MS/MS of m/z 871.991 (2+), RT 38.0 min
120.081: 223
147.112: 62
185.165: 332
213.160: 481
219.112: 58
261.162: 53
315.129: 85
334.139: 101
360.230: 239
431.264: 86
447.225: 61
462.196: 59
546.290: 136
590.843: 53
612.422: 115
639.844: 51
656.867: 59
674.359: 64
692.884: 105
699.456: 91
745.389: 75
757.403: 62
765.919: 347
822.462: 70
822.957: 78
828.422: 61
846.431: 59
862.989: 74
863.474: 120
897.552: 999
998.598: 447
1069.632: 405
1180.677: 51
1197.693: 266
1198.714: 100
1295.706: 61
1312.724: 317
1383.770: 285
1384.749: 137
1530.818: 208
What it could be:
#1 VLFADQATPTSPIRVK, 99%
Chemical formula: C79H131N21O23
Theoretical neutral mass: 1741.9727 Da
Share of listed intensity explained: 94%
Species: Homo sapiens
Neutral mass: 1741.967 Da
Order taken from the database: P9-T10, P12-V15
Matched peaks: [(147.112, "y1 +K"), (612.422, "y5"), (699.456, "y6 +S"), (897.552, "y8 +PT"), (998.598, "y9 +T"), (1069.632, "y10 +A"), (1197.693, "y11 +Q"), (1312.724, "y12 +D"), (656.867, "y12²⁺"), (1383.770, "y13 +A"), (1530.818, "y14 +F"), (765.919, "y14²⁺"), (822.462, "y15²⁺ +L"), (213.160, "b2 +VL"), (360.230, "b3 +F"), (431.264, "b4 +A"), (546.290, "b5 +D"), (674.359, "b6 +Q"), (745.389, "b7 +A"), (846.431, "b8 +T"), (1180.677, "y11-NH3"), (590.843, "y11-NH3²⁺"), (1295.706, "y12-NH3"), (757.403, "y14-NH3²⁺"), (828.422, "b8-H2O"), (185.165, "a2"), (862.989, "precursor-H2O²⁺"), (863.474, "precursor-NH3²⁺"), (219.112, "int(FA)"), (261.162, "int(LF)"), (315.129, "int(ADQ)"), (334.139, "int(FAD)"), (447.225, "int(LFAD)"), (462.196, "int(FADQ)"), (120.081, "imm. F"), (822.957, "y15²⁺ M+1")]

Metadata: The sample was prepared from Homo sapiens. How were the ions fragmented? By HCD.